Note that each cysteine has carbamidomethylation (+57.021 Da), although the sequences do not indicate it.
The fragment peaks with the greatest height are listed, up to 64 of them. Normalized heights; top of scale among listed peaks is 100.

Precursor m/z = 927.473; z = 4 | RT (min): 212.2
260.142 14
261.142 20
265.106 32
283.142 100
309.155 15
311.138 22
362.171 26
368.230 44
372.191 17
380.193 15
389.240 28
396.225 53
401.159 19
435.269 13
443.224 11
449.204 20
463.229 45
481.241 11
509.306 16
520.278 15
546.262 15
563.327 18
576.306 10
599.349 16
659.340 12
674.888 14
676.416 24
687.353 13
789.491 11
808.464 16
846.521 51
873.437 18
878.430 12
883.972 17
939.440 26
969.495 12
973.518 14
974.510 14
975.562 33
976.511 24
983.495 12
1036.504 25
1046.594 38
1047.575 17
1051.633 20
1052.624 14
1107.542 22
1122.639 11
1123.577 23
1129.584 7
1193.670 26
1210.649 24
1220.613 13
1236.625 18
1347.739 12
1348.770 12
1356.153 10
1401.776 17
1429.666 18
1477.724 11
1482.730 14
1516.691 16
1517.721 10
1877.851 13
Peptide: M[Oxidation]TISPDYAYGSTGHPGIIPPNATLIFDVELMKLE (0.90)
Molecular formula: C168H260N38O52S2
Theoretical neutral mass: 3705.8310 Da
Share of listed intensity explained: 18%
Backbone bonds with an ion: 10 of 33
Residues the ladder does not order: M1-I3, D6-I18, N21-I25, D27-L30, L33-E34
Annotation: {"y2": 261.142, "b3": 362.171, "y3": 389.240, "b4": 449.204, "y4": 520.278, "b5": 546.262, "b18²⁺": 939.440, "y8": 976.511, "b20²⁺": 1036.504, "y9": 1123.577, "b18": 1877.851}

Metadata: The analysed material came from Taeniopygia guttata. Experimental condition: run type: fraction series; extract: RIPA buffer protein extract, SDS-PAGE in-gel tryptic digest. The protease used was trypsin. Instrument and fragmentation method: Q Exactive, HCD.